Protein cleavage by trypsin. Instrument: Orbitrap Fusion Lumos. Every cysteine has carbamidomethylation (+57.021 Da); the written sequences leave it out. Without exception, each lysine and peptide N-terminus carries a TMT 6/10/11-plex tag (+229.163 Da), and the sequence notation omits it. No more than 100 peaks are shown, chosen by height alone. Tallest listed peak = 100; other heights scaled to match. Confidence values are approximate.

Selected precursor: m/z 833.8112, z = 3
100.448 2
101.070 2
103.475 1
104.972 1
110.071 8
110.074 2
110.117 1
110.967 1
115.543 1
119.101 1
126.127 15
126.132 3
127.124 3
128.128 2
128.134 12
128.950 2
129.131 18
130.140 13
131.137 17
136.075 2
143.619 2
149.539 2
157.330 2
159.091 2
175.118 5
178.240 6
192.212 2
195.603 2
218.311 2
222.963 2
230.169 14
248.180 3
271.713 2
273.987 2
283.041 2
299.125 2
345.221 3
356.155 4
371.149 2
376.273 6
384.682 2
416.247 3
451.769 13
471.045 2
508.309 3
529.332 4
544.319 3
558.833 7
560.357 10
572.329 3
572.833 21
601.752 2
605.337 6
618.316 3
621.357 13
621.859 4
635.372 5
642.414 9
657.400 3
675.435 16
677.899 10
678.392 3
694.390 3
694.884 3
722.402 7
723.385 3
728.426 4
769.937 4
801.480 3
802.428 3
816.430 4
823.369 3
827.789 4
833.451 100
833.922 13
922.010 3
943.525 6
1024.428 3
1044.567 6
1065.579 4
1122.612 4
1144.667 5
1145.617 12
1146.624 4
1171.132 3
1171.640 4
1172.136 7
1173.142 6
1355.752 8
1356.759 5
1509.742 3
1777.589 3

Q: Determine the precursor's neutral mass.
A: 2498.412 Da, which is the difference m/z − 1.00728 multiplied by 3.

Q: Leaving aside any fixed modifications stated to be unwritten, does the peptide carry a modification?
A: No, none.

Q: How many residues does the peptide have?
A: Number of residues: 19.

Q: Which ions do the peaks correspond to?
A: [(101.070, "imm Q"), (126.127, "tag reporter"), (126.132, "tag reporter"), (127.124, "tag reporter"), (128.128, "tag reporter"), (128.134, "tag reporter"), (129.131, "tag reporter"), (130.140, "tag reporter"), (131.137, "tag reporter"), (175.118, "y1"), (230.169, "cleaved tag"), (451.769, "b4^2+"), (508.309, "b5^2+"), (544.319, "y5"), (572.833, "b6^2+"), (621.357, "b7^2+"), (621.859, "b7^2+ M+1"), (657.400, "y6"), (677.899, "b8^2+"), (678.392, "b8^2+ M+1"), (728.426, "y7"), (769.937, "b10-18^2+"), (922.010, "b13^2+"), (943.525, "y9"), (1044.567, "y10"), (1144.667, "b6"), (1145.617, "y11"), (1146.624, "y11 M+1"), (1355.752, "y13"), (1356.759, "y13 M+1")]

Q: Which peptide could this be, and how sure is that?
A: GEKEIEPITTSQALQIAGR (confident)